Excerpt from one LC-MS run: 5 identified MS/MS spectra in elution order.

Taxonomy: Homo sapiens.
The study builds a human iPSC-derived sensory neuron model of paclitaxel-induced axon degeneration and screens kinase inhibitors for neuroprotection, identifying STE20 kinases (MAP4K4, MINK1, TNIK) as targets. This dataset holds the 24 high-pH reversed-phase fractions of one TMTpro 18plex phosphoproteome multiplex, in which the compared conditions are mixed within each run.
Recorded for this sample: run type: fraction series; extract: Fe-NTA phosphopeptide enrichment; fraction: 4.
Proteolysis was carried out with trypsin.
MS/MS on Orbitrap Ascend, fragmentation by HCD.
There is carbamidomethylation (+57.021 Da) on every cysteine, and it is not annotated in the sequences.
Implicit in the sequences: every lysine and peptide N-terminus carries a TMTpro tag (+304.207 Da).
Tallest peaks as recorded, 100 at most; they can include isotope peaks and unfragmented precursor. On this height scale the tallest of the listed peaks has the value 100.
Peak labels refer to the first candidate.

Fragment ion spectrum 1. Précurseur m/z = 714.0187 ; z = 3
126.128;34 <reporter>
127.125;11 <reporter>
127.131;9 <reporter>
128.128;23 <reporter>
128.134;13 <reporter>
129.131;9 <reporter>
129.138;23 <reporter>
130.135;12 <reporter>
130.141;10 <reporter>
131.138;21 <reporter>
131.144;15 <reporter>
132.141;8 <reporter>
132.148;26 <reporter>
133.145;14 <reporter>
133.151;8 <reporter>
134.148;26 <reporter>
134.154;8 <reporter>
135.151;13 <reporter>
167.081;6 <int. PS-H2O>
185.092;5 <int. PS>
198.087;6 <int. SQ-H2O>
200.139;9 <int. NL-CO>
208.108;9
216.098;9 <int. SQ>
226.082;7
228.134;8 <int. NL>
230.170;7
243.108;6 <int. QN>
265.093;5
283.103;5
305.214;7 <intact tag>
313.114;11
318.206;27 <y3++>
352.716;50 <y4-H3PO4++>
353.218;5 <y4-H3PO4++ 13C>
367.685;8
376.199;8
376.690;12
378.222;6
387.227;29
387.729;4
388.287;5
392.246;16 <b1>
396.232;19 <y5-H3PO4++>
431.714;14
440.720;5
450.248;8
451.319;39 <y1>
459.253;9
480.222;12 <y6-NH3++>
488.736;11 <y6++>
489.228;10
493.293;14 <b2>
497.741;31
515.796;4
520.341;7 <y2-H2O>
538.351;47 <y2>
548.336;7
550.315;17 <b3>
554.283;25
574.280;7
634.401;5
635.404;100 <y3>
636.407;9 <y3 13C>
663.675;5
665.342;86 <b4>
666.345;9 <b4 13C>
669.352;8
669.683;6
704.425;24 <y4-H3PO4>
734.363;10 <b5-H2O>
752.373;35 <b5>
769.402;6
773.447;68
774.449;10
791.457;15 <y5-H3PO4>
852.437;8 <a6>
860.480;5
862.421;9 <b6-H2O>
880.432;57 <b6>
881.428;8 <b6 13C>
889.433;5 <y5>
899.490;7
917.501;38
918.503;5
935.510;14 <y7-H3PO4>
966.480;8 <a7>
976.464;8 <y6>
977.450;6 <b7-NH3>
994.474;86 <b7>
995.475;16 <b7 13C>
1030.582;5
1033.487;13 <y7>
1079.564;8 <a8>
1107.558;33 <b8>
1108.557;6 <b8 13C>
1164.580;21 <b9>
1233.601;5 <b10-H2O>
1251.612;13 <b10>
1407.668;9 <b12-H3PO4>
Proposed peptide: STGDSQNLGSSS[Phospho]PSK
Reliability: 0.99
Chemical formula: C72[13C]14H145N20[15N]4O36P
Theoretical neutral mass: 2139.0342 Da
Error: +0.0 ppm
Intensity explained: 75%
Species: Homo sapiens

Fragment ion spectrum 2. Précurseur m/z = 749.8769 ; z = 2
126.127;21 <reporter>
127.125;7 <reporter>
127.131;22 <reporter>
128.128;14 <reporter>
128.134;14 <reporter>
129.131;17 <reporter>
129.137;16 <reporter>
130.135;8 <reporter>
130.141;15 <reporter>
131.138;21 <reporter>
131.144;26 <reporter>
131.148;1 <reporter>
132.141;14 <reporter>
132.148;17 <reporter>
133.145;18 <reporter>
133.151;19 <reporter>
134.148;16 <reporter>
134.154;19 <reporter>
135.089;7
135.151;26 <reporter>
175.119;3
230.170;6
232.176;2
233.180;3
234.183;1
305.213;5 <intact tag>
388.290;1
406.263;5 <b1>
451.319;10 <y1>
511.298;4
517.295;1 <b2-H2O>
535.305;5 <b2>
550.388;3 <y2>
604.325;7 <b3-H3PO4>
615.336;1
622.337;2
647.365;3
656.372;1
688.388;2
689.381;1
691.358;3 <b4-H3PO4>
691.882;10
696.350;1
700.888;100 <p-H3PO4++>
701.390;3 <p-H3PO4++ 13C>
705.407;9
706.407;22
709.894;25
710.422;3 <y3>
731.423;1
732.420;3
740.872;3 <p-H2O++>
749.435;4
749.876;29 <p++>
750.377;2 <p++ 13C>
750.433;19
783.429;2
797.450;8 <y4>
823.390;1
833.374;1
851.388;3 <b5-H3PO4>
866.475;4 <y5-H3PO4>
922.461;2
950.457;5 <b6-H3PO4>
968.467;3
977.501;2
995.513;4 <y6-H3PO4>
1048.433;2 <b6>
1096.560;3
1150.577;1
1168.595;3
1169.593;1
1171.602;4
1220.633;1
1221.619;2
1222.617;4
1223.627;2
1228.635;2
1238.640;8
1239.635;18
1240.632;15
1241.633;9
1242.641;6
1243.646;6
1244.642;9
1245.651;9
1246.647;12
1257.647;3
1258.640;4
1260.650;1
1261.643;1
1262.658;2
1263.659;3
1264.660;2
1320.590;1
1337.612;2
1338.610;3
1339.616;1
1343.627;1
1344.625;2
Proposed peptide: TES[Phospho]SCVK
Reliability: 0.85
Other candidates: TESS[Phospho]CVK (0.15)
Positional isomers that this scan does not fully resolve.
Chemical formula: C47[13C]14H106N11[15N]4O23PS
Theoretical neutral mass: 1497.7395 Da
Error: -0.2 ppm
Intensity explained: 64%
Species: Homo sapiens

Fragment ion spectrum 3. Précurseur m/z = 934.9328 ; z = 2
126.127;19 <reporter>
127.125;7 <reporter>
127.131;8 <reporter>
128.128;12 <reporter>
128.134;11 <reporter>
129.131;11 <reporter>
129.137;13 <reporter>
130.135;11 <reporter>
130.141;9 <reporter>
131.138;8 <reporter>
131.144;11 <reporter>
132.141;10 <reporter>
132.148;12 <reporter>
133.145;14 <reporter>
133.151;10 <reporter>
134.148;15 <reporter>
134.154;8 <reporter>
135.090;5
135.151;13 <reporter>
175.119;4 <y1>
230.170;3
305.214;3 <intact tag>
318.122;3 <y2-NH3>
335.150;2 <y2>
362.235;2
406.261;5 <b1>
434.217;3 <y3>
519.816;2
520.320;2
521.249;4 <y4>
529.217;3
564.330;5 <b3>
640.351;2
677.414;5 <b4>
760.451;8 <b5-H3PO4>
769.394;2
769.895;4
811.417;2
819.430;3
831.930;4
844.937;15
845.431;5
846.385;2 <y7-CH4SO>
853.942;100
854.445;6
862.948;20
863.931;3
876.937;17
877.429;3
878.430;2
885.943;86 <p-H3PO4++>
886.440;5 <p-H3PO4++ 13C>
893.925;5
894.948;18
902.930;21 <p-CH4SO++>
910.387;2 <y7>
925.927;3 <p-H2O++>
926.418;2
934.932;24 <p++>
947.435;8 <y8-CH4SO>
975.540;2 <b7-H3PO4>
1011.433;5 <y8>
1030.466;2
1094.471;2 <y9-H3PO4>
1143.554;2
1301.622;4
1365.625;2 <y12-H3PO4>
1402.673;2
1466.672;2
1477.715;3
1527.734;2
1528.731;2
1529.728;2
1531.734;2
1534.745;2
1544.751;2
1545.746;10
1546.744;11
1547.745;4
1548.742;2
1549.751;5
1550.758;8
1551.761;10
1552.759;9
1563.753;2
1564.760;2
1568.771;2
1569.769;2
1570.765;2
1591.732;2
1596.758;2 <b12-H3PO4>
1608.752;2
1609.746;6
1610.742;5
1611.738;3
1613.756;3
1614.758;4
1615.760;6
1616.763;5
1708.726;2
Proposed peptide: TGTLT[Phospho]TNQM[Oxidation]SVCR
Reliability: 0.98
Chemical formula: C65[13C]7H127N20[15N]2O29PS2
Theoretical neutral mass: 1867.8494 Da
Error: +0.9 ppm
Intensity explained: 53%

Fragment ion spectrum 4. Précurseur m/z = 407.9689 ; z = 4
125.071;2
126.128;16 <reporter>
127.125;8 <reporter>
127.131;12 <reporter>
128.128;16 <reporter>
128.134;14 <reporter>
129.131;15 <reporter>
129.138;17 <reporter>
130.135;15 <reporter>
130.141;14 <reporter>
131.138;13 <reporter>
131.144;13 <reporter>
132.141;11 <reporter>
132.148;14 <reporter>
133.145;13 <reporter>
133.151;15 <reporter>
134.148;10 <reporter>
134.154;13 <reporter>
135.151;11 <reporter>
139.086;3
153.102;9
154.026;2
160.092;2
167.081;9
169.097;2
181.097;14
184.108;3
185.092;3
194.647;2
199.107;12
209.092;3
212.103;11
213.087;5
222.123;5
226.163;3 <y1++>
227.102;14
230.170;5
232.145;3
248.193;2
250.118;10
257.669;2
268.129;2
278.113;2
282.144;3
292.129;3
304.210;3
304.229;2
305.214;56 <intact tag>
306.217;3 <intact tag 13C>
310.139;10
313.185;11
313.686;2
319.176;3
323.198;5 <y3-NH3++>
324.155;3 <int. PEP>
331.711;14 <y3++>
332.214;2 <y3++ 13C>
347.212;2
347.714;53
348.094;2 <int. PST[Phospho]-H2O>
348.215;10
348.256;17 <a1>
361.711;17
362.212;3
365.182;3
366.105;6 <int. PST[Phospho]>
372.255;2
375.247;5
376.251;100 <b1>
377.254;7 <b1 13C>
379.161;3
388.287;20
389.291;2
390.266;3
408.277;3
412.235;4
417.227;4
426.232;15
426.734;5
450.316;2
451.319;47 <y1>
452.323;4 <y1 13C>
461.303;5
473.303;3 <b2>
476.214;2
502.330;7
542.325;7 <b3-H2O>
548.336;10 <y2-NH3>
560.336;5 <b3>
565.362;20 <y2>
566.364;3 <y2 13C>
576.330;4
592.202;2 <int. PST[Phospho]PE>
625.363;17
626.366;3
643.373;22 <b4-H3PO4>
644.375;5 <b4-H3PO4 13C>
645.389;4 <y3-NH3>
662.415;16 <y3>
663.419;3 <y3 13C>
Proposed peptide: APST[Phospho]PEPNK
Reliability: 0.98
Chemical formula: C56[13C]14H116N13[15N]4O24P
Theoretical neutral mass: 1627.8468 Da
Error: -0.2 ppm
Intensity explained: 63%
Species: Homo sapiens

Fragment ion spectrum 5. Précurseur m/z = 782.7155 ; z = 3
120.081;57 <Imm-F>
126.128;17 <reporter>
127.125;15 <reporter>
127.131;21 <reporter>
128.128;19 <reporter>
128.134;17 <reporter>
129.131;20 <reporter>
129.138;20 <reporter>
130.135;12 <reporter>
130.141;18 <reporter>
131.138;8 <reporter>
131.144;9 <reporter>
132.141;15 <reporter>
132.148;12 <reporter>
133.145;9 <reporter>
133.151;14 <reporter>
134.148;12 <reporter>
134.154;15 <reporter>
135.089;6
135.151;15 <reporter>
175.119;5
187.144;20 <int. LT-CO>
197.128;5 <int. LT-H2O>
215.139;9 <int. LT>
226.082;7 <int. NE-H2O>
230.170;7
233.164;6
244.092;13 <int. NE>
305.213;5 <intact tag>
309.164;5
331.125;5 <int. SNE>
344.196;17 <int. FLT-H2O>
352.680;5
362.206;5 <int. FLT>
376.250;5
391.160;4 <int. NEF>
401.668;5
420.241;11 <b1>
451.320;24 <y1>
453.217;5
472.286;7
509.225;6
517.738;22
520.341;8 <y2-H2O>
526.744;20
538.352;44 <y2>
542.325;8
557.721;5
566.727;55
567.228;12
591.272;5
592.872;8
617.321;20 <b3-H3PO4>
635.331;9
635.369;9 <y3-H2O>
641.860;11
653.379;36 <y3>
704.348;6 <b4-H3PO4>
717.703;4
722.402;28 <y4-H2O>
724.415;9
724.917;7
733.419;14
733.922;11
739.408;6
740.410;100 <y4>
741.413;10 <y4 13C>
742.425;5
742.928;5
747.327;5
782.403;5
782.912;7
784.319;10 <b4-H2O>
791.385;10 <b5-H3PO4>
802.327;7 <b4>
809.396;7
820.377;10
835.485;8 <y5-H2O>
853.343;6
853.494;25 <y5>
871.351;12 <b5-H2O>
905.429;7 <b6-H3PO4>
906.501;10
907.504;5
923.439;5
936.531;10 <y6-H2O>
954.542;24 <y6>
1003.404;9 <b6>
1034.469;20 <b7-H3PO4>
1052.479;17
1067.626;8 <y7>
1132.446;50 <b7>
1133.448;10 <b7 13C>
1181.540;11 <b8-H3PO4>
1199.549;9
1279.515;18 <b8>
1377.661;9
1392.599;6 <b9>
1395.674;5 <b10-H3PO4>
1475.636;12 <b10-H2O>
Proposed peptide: DS[Phospho]QSSNEFLTISDSK
Reliability: 0.99
Chemical formula: C84[13C]14H159N20[15N]4O39P
Theoretical neutral mass: 2345.1285 Da
Error: -1.6 ppm
Intensity explained: 72%
Species: Homo sapiens